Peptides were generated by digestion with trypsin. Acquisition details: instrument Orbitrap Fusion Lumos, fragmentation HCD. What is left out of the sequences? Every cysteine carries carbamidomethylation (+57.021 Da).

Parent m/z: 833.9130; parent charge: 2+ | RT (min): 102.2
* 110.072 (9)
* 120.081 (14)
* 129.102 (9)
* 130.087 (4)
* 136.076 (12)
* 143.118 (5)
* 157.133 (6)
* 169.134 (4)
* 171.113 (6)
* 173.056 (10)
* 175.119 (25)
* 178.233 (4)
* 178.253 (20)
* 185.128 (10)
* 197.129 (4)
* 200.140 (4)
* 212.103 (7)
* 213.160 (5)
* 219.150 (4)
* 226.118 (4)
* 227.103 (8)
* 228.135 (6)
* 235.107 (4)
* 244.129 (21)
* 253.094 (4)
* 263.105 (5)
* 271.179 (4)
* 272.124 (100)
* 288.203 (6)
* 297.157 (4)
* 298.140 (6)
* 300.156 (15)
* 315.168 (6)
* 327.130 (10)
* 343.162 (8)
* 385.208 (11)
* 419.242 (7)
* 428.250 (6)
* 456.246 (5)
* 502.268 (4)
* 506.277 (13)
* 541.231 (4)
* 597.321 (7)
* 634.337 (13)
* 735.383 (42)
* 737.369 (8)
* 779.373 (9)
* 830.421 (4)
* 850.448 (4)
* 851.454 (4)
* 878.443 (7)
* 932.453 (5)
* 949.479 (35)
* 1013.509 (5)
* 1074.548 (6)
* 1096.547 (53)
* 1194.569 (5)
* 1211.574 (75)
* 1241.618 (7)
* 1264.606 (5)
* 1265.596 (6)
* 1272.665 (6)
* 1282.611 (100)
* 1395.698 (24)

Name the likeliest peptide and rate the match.
DGVIADFDVTQSMLR
Estimated confidence: 0.99
Also possible: n/a

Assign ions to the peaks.
175.119 (y1) | 288.203 (y2) | 419.242 (y3) | 506.277 (y4) | 634.337 (y5) | 735.383 (y6) | 949.479 (y8) | 1096.547 (y9) | 1211.574 (y10) | 1282.611 (y11) | 1395.698 (y12) | 173.056 (b2) | 272.124 (b3) | 385.208 (b4) | 456.246 (b5) | 271.179 (y2-NH3) | 1264.606 (y11-H2O) | 1265.596 (y11-NH3) | 244.129 (a3) | 428.250 (a5) | 157.133 (int IA-CO) | 185.128 (int IA) | 213.160 (int VI) | 235.107 (int DF-CO) | 263.105 (int DF) | 300.156 (int IAD) | 120.081 (immonium F)